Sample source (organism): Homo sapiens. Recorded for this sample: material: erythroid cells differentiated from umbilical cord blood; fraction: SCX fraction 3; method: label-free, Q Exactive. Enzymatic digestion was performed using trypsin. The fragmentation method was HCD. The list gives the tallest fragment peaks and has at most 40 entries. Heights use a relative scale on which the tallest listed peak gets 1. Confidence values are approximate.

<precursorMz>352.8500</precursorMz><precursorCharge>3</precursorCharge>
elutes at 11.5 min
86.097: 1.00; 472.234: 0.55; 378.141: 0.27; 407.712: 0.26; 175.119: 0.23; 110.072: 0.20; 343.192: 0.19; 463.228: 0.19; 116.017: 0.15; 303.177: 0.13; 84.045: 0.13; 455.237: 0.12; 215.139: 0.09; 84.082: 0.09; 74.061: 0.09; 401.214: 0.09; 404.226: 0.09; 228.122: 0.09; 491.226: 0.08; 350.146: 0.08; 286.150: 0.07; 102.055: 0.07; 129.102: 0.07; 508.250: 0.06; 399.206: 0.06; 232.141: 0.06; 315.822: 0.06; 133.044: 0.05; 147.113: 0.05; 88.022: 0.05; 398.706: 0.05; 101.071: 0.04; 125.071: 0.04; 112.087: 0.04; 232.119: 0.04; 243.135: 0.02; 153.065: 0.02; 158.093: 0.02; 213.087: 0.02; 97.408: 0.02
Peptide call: LEEQRPER (confidence 65%)
Neutral mass: 1055.528 Da
Fragment ions: 84.045 imm(E-H2O), 86.097 imm(L/I), 101.071 imm(Q), 102.055 imm(E), 112.087 imm(R-NH3), 158.093 y1-NH3, 175.119 y1, 215.139 a2, 243.135 b2, 286.150 y2-H2O, 343.192 y5++, 398.706 y6-H2O++, 401.214 y3, 407.712 y6++, 463.228 y7-H2O++, 472.234 y7++